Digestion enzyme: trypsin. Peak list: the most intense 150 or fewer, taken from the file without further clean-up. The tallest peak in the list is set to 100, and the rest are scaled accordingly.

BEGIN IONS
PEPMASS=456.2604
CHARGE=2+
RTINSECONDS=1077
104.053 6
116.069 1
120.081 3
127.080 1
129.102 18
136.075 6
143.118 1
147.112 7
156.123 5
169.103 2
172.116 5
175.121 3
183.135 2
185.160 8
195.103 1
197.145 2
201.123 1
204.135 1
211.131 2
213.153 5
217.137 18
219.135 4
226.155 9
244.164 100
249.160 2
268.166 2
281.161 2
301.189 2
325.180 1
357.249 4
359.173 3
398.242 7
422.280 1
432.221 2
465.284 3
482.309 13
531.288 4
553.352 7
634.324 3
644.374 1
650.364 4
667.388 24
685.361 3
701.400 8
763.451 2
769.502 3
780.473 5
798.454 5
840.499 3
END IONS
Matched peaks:
175.121 → y1
482.309 → y4
553.352 → y5
667.388 → y6
780.473 → y7
359.173 → b3
465.284 → y4-17
650.364 → y6-17
763.451 → y7-17
217.137 → a2
104.053 → immonium M
Match: MLNAPPLR
Confidence: high, 98%
Formula: C40H70N12O10S
Calculated mass: 910.5059 Da
Intensity explained: 27%
Precursor neutral mass: 910.506 Da
Order taken from the database: P5-L7
Probable second peptide in the scan: LPGIVAEGR, 2+, precursor 456.27. Ions: b3 268.166, y4 432.221, y5 531.288, y6 644.374, y7 701.400